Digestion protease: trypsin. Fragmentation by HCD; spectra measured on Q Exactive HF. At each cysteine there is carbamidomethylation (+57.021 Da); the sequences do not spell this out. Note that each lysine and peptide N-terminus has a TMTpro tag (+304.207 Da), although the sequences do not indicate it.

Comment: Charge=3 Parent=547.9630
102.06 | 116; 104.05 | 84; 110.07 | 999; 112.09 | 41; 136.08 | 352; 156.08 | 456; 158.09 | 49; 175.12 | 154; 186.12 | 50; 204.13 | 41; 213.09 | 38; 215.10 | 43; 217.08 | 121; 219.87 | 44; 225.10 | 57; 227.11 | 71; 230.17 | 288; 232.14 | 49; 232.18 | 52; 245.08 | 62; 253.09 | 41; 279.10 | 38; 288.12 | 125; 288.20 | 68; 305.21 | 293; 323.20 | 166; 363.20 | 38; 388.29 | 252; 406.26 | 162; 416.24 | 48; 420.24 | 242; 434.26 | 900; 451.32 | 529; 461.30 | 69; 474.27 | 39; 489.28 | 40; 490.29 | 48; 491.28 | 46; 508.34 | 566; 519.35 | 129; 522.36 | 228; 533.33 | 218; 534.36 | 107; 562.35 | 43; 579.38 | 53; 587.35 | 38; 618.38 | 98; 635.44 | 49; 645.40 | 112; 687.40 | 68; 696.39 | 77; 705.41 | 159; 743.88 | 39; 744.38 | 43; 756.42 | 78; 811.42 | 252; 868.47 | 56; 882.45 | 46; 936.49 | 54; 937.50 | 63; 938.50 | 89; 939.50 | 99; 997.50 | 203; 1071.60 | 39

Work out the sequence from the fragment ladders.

The precursor ion (m/z 547.9630, charge 3+) has a neutral mass of 1640.867 Da.

y ladder as read from the C-terminus, with water plus a proton (19.018) as the base:
y1 451.32: +432.30 = K(+304.21)
y2 508.34: +57.02 = G
y3 645.40: +137.06 = H
Subtract the last y ion from the whole peptide (MH+): 996.47 = a gap of unknown composition

Start at 1.007 (a proton) and follow the b series from the N-terminus:
b1 420.24: +419.23 = D with the terminal +304.21
b2 533.33: +113.09 = L/I
b3 696.39: +163.06 = Y
b4 811.42: +115.03 = D
b5 882.45: +71.03 = A

Given the precursor mass, the b ion at 882.45 and the y ion at 645.40 break bonds that are 115.03 apart: D

Spectrum assigned to DLYDADHGK (calc. 1640.866 Da). Telling L from I takes more than these masses.

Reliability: high, 99%
Marked peaks: 110.07: immonium H; 136.08: immonium Y; 305.21: cleaved tag; 323.20: y3++; 416.24: y5++; 420.24: b1; 451.32: y1; 508.34: y2; 533.33: b2; 645.40: y3; 696.39: b3; 811.42: b4; 882.45: b5